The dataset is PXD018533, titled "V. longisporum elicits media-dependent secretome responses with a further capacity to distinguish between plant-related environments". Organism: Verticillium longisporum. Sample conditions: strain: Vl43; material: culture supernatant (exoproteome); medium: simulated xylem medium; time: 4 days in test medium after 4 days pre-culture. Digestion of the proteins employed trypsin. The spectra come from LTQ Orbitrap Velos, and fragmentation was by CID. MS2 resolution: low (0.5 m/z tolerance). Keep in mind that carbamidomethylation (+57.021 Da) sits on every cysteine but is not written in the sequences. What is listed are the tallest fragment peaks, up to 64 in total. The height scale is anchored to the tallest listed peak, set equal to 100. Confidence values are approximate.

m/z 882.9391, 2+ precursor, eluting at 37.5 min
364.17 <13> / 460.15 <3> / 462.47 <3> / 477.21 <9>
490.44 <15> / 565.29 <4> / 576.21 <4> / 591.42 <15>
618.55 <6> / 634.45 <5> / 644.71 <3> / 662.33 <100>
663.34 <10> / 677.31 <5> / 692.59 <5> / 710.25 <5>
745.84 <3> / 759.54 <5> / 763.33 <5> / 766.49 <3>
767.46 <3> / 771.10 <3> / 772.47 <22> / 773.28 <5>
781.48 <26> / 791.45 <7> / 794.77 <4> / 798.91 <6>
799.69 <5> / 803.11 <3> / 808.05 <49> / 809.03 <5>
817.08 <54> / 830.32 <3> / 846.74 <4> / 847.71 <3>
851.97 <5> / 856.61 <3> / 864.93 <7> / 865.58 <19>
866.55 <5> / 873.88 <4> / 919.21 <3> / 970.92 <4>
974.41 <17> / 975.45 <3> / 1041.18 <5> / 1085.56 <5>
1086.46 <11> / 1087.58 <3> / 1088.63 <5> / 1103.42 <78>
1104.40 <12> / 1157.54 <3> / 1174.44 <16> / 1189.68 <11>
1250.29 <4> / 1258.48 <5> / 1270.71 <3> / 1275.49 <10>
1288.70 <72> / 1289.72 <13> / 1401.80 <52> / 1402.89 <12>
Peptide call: RFSVTAPSGANTVLCAN (confidence 99%)
Modified residues: only the fixed ones | Molecular formula: C74H121N23O25S | Theoretical neutral mass: 1763.8625 Da | Bonds covered: 11 of 16 | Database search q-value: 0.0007
Fragment annotation: 364.17 (y3), 477.21 (y4), 576.21 (y5), 677.31 (y6), 791.45 (y7), 1103.42 (y11), 1174.44 (y12), 1275.49 (y13), 490.44 (b4), 591.42 (b5), 662.33 (b6), 759.54 (b7), 974.41 (b10), 1088.63 (b11), 1189.68 (b12), 1288.70 (b13), 1401.80 (b14), 781.48 (b15²⁺), 817.08 (b16²⁺), 460.15 (y4-NH3), 1085.56 (y11-H2O), 1086.46 (y11-NH3), 1157.54 (y12-NH3), 1270.71 (b13-H2O), 808.05 (b16-H2O²⁺), 634.45 (a6), 663.34 (b6 isotope), 975.45 (b10 isotope), 1087.58 (y11-NH3 isotope), 1104.40 (y11 isotope), 1289.72 (b13 isotope), 1402.89 (b14 isotope)